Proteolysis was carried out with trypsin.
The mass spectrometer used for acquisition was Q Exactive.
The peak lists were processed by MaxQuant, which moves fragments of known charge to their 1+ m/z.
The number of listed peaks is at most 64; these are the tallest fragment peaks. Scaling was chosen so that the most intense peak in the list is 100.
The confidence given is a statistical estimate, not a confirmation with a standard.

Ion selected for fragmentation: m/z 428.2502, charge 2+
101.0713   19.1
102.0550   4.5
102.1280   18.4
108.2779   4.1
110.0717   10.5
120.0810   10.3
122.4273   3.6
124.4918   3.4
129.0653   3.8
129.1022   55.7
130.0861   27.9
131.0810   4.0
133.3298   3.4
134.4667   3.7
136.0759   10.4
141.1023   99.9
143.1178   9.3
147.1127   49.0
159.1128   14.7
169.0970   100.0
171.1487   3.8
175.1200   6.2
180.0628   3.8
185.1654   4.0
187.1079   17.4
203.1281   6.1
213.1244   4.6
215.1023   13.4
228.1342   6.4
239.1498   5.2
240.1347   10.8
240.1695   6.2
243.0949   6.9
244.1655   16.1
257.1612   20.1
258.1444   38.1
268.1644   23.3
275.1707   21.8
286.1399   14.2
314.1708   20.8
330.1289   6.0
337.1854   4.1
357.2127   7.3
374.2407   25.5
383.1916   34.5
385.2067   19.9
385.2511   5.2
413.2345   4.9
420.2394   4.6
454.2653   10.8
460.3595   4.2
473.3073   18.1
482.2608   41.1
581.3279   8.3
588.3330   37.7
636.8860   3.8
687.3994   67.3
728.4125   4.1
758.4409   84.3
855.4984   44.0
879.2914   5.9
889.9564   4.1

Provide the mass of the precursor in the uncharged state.
854.486 Da, calculated as (m/z − 1.00728) × 2.

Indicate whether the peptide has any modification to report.
No modifications to list.

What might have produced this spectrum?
{"PAVDVVQK": "almost certain"}

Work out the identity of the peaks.
169.0970 = b2, 141.1023 = a2, 758.4409 = y7, 687.3994 = y6, 129.1022 = y1-H2O, 147.1127 = y1, 482.2608 = b5, 258.1444 = y2-NH3, 588.3330 = y5, 383.1916 = b4, 130.0861 = y1-NH3, 374.2407 = y3, 268.1644 = b3, 275.1707 = y2, 314.1708 = int VDV, 257.1612 = y2-H2O, 385.2067 = int AVDV, 101.0713 = imm Q, 473.3073 = y4, 187.1079 = int VD-CO, 286.1399 = int AVD, 215.1023 = int VD, 454.2653 = a5, 581.3279 = b6, 357.2127 = y3-NH3, 228.1342 = int VQ, 240.1695 = a3